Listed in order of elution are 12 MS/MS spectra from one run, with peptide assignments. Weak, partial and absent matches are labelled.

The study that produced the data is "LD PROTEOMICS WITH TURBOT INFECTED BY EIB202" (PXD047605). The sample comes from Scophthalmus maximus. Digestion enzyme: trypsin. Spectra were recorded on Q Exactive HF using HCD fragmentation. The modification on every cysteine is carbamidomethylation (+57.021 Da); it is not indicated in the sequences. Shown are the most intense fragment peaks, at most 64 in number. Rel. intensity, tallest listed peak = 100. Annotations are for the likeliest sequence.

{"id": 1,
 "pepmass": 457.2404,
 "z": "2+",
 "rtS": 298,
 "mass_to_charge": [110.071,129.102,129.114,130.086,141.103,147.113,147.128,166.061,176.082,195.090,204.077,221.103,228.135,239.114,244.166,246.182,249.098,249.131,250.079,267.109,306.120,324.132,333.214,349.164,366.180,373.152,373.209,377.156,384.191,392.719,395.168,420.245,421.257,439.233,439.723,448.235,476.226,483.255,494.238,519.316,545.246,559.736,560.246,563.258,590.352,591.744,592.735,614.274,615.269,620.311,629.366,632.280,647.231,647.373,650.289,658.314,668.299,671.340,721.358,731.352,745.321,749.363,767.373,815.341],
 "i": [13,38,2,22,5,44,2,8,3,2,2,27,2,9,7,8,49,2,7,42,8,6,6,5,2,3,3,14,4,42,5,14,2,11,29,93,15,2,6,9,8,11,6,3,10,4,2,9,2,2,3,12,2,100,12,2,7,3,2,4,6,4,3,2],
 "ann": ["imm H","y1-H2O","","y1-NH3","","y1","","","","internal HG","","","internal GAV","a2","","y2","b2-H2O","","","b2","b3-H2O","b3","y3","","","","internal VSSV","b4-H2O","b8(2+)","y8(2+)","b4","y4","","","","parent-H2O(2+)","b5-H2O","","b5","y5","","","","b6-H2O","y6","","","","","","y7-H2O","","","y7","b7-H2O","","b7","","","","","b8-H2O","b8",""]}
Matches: {"EHGAVSSVK": "near certain"}
Calculated mass: 912.4665 Da
Precursor error: -0.3 ppm
Backbone bonds with an ion: 8 of 8
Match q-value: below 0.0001
Neutral mass: 912.466 Da

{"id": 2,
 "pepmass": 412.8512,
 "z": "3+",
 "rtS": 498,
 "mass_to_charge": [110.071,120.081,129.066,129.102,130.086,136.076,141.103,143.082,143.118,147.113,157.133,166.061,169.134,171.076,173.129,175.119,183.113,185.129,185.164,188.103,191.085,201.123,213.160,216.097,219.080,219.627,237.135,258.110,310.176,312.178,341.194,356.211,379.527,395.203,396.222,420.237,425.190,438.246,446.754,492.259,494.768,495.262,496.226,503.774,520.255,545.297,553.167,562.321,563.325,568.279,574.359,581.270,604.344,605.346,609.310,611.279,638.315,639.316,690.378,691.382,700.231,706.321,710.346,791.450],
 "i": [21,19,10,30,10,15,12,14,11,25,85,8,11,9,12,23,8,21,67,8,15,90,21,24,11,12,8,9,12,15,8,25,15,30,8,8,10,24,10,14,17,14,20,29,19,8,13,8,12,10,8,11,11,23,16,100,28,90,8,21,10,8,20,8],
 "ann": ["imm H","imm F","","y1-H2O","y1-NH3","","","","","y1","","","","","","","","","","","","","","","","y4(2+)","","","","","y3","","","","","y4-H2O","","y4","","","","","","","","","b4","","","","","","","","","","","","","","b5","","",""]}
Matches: {"M(+15.99)M(+15.99)EEFVPHGK": "very likely"}
Calculated mass: 1235.5315 Da
Precursor error: +0.2 ppm
Backbone bonds with an ion: 5 of 9
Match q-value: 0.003
From protein: Nck-associated protein 1 (NCKAP1, A0A8D3CRR6)
Protein's organism: Scophthalmus maximus
Neutral mass: 1235.532 Da

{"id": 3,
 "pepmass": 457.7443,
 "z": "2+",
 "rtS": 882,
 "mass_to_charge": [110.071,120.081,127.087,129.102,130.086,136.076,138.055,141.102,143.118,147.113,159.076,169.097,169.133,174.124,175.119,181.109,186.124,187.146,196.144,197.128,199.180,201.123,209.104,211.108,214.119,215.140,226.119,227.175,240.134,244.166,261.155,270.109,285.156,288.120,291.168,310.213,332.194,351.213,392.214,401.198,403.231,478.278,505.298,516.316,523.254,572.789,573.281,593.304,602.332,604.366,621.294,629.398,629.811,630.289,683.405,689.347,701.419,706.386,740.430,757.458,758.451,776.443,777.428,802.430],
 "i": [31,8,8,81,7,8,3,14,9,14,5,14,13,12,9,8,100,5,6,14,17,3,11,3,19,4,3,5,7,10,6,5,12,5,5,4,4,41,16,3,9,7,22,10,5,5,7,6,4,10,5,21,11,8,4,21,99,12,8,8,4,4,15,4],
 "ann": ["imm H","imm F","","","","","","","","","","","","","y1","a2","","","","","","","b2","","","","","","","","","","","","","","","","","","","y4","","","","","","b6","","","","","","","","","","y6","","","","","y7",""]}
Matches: {"HAIDGVFR": "very likely"}
Calculated mass: 913.4770 Da
Precursor error: -3.2 ppm
Backbone bonds with an ion: 5 of 7
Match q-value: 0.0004
Neutral mass: 913.474 Da
Probable co-eluting peptide: NVPVITGSK, 2+, precursor 457.77. Ions: 147.113 [y1]; 214.119 [b2]; 291.168 [y3]; 392.214 [y4]; 505.298 [y5]; 604.366 [y6]; 701.419 [y7]

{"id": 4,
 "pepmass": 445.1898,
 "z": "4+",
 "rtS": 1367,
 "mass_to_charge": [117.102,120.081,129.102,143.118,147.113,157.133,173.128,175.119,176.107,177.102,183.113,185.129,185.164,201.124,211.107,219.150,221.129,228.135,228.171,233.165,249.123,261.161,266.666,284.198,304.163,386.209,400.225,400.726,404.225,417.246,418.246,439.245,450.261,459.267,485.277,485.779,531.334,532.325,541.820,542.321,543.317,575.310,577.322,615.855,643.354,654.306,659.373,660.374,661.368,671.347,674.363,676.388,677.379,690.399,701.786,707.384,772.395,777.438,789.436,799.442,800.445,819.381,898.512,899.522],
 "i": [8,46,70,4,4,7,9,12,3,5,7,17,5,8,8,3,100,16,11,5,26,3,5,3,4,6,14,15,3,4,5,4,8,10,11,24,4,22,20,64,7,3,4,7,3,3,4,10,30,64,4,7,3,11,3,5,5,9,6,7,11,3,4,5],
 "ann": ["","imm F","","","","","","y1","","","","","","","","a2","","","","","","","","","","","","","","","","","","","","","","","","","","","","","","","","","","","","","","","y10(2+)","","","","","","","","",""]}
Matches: {"VFEECDHESFWHR": "toss-up"}
Neutral mass: 1776.730 Da

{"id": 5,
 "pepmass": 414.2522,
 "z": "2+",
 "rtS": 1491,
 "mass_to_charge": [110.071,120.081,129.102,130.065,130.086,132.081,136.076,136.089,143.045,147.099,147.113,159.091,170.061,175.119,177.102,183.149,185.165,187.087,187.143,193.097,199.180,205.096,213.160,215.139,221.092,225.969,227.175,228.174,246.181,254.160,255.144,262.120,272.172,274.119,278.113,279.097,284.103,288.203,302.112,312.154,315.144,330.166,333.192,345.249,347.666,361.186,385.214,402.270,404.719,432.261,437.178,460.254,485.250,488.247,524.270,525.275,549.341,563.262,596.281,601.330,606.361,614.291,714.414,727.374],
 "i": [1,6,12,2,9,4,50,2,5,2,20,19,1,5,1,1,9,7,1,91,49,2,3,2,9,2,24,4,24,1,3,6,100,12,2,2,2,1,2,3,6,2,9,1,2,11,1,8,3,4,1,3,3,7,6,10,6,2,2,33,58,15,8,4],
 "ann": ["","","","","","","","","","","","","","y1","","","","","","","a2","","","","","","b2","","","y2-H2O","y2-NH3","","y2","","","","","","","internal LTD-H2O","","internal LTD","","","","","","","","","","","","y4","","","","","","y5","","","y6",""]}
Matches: {"LLLTDPR": "likely", "IILTDPR": "long shot"}
Mass alone cannot separate the I and L versions.
Neutral mass: 826.490 Da
Probable co-eluting peptide: GYGFGVVK, 2+, precursor 413.73. Ions: 147.113 [y1]; 221.092 [b2]; 246.181 [y2]; 278.113 [b3]; 345.249 [y3]; 402.270 [y4]; 549.341 [y5]; 606.361 [y6]

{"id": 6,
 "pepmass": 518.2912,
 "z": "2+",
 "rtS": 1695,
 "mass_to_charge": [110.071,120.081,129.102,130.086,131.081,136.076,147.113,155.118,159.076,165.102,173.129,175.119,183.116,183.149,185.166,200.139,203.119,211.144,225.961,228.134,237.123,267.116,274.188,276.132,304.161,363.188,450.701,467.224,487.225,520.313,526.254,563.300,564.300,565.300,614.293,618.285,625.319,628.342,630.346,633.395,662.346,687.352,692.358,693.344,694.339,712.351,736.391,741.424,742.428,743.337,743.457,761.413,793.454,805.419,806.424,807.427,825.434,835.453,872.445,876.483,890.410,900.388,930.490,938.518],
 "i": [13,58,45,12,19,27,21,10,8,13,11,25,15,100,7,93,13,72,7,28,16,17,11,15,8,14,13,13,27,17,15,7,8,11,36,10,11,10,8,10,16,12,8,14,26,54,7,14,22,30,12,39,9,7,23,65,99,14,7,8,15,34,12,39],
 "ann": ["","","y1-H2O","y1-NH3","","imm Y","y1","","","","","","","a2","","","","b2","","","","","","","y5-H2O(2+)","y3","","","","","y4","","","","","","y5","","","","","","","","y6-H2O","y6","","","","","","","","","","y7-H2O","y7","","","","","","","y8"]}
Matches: {"PLISVYSEK": "very likely"}
Calculated mass: 1034.5648 Da
Precursor error: +2.9 ppm
Backbone bonds with an ion: 7 of 8
Neutral mass: 1034.568 Da

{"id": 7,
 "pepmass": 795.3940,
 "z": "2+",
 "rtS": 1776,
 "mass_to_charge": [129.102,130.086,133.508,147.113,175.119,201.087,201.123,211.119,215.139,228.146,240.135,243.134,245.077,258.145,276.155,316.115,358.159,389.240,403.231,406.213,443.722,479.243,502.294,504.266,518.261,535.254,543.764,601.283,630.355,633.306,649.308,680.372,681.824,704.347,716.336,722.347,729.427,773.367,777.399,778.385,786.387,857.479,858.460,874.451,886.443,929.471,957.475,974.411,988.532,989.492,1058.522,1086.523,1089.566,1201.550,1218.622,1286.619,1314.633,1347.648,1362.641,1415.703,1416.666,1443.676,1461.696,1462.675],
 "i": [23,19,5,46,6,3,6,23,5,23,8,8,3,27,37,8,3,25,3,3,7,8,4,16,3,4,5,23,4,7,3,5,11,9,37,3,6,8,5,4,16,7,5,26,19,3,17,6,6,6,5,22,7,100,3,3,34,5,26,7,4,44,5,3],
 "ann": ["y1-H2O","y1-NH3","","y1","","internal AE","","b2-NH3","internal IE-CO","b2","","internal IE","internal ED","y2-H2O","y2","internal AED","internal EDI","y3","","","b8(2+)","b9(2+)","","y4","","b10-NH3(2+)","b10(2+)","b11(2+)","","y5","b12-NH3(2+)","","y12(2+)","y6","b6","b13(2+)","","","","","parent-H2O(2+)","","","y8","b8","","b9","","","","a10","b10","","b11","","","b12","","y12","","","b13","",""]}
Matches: {"ARPFEDGLAEDIEK": "near certain"}
Calculated mass: 1588.7733 Da
Precursor error: +0.1 ppm
Backbone bonds with an ion: 8 of 13
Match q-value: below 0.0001
Neutral mass: 1588.773 Da

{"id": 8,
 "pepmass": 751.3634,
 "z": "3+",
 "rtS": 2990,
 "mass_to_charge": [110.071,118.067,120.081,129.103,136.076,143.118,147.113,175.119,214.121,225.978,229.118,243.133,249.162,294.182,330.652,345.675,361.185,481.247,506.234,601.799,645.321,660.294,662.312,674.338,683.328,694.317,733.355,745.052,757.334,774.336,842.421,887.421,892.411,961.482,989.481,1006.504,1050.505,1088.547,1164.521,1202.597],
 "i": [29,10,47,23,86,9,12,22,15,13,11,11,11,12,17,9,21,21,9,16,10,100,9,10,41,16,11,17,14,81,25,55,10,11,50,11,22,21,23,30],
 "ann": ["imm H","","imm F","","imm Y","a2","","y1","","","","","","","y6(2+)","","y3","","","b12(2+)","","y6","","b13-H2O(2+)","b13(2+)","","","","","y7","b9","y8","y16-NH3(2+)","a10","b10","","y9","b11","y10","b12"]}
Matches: {"VAGHSLGYGFVNYLNPSDADR": "very likely"}
Calculated mass: 2251.0658 Da
Precursor error: +1.1 ppm
Backbone bonds with an ion: 9 of 20
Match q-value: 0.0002
Neutral mass: 2251.068 Da

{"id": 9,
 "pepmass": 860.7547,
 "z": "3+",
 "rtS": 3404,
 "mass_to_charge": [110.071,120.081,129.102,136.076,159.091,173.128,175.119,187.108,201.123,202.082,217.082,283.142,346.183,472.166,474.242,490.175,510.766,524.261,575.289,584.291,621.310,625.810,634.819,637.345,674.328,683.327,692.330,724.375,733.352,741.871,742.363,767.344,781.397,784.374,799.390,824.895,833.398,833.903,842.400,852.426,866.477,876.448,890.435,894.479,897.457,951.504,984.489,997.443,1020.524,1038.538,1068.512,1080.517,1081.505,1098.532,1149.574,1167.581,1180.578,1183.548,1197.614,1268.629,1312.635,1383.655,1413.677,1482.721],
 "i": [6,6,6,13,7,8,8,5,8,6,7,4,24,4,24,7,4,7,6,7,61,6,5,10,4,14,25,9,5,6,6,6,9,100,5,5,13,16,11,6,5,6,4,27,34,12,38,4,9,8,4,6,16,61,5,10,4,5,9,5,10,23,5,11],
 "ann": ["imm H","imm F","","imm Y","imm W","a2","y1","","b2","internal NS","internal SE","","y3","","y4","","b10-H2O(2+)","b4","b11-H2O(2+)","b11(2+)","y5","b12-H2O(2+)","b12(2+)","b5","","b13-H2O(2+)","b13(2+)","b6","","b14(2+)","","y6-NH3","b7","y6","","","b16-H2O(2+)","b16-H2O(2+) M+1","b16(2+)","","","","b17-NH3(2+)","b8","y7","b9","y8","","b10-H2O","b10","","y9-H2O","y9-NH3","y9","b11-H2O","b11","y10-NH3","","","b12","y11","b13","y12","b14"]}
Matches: {"VTWHLSGLGSETDVNSLYFQGNR": "near certain"}
Calculated mass: 2579.2405 Da
Precursor error: +0.7 ppm
Backbone bonds with an ion: 19 of 22
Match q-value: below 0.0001
Neutral mass: 2579.242 Da

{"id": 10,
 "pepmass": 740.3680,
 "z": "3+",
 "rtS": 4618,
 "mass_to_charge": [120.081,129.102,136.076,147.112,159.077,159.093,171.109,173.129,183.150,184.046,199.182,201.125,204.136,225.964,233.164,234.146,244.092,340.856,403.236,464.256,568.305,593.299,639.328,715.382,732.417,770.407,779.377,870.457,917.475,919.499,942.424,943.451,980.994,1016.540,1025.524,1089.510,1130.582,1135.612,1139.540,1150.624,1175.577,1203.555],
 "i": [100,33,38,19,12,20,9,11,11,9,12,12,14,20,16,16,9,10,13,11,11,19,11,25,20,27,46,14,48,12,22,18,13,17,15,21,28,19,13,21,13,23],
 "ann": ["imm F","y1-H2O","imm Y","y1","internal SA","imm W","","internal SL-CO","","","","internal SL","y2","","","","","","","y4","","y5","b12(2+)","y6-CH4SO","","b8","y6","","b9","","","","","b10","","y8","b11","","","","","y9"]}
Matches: {"KEGPSLSAFVNFYWEM(+15.99)LGK": "near certain"}
Calculated mass: 2218.0769 Da
Precursor error: +2.4 ppm
Backbone bonds with an ion: 10 of 18
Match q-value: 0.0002
Neutral mass: 2218.082 Da

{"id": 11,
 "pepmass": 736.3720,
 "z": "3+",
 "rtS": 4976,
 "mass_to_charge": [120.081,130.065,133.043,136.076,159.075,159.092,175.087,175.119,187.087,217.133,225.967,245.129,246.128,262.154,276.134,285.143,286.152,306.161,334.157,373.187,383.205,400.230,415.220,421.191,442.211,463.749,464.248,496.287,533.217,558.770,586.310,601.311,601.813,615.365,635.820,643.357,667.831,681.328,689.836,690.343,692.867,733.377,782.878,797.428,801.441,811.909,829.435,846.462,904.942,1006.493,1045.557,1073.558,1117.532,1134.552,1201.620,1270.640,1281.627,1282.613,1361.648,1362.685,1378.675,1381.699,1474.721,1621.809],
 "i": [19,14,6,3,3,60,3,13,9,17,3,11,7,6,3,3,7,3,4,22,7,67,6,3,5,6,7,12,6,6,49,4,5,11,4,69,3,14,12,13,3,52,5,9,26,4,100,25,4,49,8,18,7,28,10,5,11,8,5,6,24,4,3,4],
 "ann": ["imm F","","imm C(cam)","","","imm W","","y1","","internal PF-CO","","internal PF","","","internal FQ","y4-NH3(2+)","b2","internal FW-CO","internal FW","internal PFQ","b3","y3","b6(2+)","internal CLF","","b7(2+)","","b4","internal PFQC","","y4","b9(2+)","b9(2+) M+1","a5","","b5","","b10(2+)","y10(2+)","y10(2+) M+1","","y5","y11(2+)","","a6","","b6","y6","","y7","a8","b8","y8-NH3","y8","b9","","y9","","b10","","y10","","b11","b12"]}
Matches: {"REPLFWPFQCLFWPQR": "near certain"}
Calculated mass: 2206.0935 Da
Precursor error: +0.3 ppm
Backbone bonds with an ion: 13 of 15
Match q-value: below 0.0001
From protein: Uncharacterized protein (SMAX5B_022438, A0A2U9C2K1)
Protein's organism: Scophthalmus maximus
Neutral mass: 2206.094 Da

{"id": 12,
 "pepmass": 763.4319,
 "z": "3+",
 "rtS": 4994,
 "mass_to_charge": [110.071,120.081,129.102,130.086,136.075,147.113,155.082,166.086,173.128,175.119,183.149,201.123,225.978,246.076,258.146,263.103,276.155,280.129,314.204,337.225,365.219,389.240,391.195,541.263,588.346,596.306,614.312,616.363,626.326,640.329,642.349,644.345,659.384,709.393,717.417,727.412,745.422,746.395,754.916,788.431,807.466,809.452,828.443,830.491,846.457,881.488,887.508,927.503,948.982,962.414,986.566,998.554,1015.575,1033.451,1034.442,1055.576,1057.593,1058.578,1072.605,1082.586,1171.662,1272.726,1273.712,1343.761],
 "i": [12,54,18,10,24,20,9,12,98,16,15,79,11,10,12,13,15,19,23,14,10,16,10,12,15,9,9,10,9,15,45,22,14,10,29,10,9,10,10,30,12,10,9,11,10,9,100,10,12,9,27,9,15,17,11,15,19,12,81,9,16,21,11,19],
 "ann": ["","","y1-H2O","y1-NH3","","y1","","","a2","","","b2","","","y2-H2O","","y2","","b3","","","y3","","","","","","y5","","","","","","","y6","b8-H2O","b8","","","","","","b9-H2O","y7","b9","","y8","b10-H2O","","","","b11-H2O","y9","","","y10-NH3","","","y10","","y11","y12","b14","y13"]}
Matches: {"SILSTATATVATVGQGLTQVIEK": "near certain"}
Calculated mass: 2287.2635 Da
Precursor error: +4.5 ppm
Backbone bonds with an ion: 16 of 22
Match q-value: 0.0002
Neutral mass: 2287.274 Da